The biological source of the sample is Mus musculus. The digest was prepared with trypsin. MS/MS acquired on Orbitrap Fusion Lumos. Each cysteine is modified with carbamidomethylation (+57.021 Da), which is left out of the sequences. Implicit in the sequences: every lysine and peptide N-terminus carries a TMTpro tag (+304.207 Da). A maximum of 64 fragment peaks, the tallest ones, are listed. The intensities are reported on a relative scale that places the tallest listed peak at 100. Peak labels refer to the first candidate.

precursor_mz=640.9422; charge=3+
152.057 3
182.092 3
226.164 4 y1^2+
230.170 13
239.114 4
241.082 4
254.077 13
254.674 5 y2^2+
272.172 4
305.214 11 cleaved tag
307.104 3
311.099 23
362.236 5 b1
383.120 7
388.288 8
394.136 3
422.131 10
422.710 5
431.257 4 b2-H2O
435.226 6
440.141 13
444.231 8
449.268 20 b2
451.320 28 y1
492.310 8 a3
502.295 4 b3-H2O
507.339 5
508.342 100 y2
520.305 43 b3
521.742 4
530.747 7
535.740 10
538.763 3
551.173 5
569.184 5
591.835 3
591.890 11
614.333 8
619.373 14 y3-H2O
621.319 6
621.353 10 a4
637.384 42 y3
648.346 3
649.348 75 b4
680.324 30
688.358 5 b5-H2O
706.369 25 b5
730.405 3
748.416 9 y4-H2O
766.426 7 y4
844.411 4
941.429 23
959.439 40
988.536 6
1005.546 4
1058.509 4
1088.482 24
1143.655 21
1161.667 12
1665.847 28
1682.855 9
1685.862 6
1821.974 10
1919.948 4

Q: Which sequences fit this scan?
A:
1) GSAEGS(ph)S(ph)DEEGK (secure)